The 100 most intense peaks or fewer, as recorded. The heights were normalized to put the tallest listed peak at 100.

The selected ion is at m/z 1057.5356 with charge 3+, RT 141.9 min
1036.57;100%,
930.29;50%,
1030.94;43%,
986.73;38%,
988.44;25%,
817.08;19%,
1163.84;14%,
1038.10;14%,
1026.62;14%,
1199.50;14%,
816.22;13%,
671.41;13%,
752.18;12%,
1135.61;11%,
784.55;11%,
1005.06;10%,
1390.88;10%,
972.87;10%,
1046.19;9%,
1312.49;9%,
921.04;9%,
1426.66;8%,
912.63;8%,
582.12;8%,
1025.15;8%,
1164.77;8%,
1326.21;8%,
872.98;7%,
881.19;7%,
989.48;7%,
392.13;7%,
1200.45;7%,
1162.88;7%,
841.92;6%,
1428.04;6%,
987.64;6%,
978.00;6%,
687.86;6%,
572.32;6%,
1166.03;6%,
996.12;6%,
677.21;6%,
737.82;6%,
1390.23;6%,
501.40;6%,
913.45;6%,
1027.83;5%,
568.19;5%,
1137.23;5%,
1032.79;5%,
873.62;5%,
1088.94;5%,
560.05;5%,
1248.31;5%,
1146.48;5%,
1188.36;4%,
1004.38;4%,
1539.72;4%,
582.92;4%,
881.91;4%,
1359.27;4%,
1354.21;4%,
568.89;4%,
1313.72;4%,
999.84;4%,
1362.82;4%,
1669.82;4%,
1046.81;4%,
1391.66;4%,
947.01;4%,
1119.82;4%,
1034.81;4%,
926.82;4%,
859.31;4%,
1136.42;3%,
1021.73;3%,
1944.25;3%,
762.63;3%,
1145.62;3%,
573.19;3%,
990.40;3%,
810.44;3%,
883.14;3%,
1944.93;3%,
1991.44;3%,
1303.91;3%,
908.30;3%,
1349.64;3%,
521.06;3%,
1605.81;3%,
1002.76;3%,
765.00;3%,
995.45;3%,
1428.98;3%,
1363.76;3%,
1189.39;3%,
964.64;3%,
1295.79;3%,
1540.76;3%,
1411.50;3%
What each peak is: y3 (392.13) | y9 (995.45) | y11 (1199.50) | y12 (1312.49) | y13 (1426.66) | y14 (1539.72) | b3 (501.40) | b4 (572.32) | b5 (671.41) | b6 (784.55) | b8 (912.63) | b9 (1026.62) | b10 (1163.84) | b13^2+ (752.18) | b14^2+ (816.22) | b15^2+ (872.98) | b16^2+ (930.29) | b17^2+ (986.73) | b25^2+ (1390.23) | b16-18^2+ (921.04) | a10 (1135.61) | b8 M+1 (913.45) | b10 M+1 (1164.77) | y11 M+1 (1200.45) | y14 M+1 (1540.76)
Top hit: (tmt)-SIAAVLGANHPLEELNLFGNGM(ox)GVEGC(cam)R
Certainty: 99%
Modified residues: a TMT 6/10/11-plex tag on the N-terminus, oxidation on M22 and carbamidomethylation on C27 | Chemical formula: C133[13C]4H221N38[15N]O43S2 | Monoisotopic mass: 3169.5851 Da | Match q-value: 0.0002 | Precursor neutral mass: 3169.585 Da | Residues whose order the peaks leave open: S1-A3, G7-A8, P11-E13, F18-G19, N20-E25, G26-R28

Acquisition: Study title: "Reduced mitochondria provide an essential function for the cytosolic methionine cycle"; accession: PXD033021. Organism of origin: Paratrimastix pyriformis. The digesting enzyme was trypsin. MS instrument: Orbitrap Fusion | fragmentation: CID. MS2 resolution: low (0.5 m/z tolerance).